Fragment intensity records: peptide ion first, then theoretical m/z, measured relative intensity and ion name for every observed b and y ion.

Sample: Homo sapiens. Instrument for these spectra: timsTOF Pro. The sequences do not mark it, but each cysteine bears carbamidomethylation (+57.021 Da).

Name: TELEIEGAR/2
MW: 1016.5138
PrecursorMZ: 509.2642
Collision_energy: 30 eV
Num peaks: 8
231.098 49 b2+
344.182 12 b3+
432.220 23 y4+
473.224 22 b4+
545.304 32 y5+
674.347 28 y6+
787.431 100 y7+
916.473 19 y8+

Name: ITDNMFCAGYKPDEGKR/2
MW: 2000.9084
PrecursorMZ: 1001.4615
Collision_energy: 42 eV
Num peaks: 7
444.209 100 b4+
489.278 80 y4+
701.358 100 y6+
829.453 84 y7+
882.348 72 b7+
1301.565 10 b11+
1427.674 91 y12+

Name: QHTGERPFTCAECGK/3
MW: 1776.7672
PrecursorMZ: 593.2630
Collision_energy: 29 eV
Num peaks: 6
364.165 100 y3+
706.308 100 y12++
724.275 51 y6+
756.832 91 y13++
816.338 65 b14++
825.323 55 y7+

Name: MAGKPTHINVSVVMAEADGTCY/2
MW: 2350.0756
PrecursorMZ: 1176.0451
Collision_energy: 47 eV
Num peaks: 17
342.112 79 y2+
388.201 77 b4+
443.159 61 y3+
615.208 54 y5+
686.245 82 y6+
723.361 74 b7+
815.288 69 y7+
836.445 53 b8+
886.325 84 y8+
950.488 23 b9+
1017.365 79 y9+
1049.556 19 b10+
1116.434 100 y10+
1235.656 71 b12+
1334.725 60 b13+
1465.765 49 b14+
1536.802 89 b15+

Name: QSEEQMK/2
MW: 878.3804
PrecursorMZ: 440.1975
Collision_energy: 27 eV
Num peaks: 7
216.098 100 b2+
278.153 36 y2+
345.140 40 b3+
406.212 43 y3+
535.254 54 y4+
602.242 28 b5+
664.297 88 y5+

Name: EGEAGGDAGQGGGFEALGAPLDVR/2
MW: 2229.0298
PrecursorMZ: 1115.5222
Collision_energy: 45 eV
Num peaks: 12
274.187 74 y2+
389.214 100 y3+
599.351 59 y5+
616.221 29 b7+
670.388 65 y6+
727.410 48 y7+
744.279 51 b9+
840.494 74 y8+
911.531 27 y9+
1040.573 39 y10+
1319.513 33 b15+
1543.786 43 y16+

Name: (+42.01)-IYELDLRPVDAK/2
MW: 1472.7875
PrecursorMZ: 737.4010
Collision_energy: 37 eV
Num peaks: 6
448.208 76 b3+
676.319 100 b5+
685.399 67 y6+
789.403 33 b6+
798.483 75 y7+
1026.594 39 y9+

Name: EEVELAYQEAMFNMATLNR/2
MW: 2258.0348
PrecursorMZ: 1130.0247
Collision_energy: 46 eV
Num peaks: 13
503.294 93 y4+
600.288 68 b5+
671.325 39 b6+
705.371 64 y6+
819.414 63 y7+
834.388 44 b7+
966.483 57 y8+
1091.489 88 b9+
1097.523 63 y9+
1168.560 100 y10+
1293.567 50 b11+
1297.603 21 y11+
1425.661 43 y12+

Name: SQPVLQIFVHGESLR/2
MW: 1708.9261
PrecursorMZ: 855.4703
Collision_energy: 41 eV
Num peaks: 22
216.098 17 b2+
313.151 19 b3+
375.235 17 y3+
412.219 16 b4+
504.278 12 y4+
525.303 30 b5+
561.299 30 y5+
653.362 20 b6+
698.358 14 y6+
766.446 20 b7+
797.426 11 y7+
913.514 13 b8+
944.495 100 y8+
1012.583 11 b9+
1057.579 54 y9+
1149.641 13 b10+
1185.637 29 y10+
1298.722 31 y11+
1335.706 6 b12+
1397.790 9 y12+
1494.843 11 y13+
1535.822 8 b14+

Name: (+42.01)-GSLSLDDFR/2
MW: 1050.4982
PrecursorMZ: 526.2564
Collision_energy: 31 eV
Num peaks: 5
387.187 46 b4+
552.241 47 y4+
665.325 49 y5+
752.357 100 y6+
865.441 49 y7+